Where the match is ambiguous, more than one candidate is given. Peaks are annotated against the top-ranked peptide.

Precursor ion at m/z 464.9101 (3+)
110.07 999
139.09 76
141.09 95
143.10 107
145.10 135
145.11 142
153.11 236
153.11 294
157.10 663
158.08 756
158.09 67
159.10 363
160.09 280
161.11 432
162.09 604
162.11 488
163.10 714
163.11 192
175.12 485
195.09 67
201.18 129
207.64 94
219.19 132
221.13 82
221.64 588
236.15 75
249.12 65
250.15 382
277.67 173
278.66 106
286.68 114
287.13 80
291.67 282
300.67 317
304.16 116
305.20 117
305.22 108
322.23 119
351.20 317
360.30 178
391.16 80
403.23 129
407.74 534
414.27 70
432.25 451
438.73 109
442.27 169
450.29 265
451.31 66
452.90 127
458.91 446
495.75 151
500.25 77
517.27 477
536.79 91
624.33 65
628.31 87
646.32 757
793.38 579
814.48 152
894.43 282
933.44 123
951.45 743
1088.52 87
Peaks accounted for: y1 175.12, y2 304.16, y3 403.23, y4 517.27, y5 646.32, y6 793.38, y7 894.43, y8 951.45, b1 442.27, b1²⁺ 221.64, b2²⁺ 250.15, b3²⁺ 300.67, b5²⁺ 438.73, b6²⁺ 495.75, y1-NH3 158.09, y2-NH3 287.13, y4-NH3 500.25, y5-H2O 628.31, y8-H2O 933.44, b3-H2O²⁺ 291.67, a1 414.27, p-H2O³⁺ 458.91, int. TF-CO 221.13, int. TF 249.12, int. FEN 391.16, imm H 110.07, whole tag 305.22
Plausible peptides:
1. (itraq8)-HGTFENVER [99%]
Formula: C53[13C]7H93N18[15N]O19; Share of listed intensity explained: 46%; Backbone bonds with an ion: 8 of 8; Observed mass: 1391.708 Da; Order taken from the database: none

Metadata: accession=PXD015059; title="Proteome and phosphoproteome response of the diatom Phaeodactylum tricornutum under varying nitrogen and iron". Derived from Phaeodactylum tricornutum. Sample conditions: material: cells; fraction: fraction 4. The mass spectrometer was LTQ Orbitrap Velos.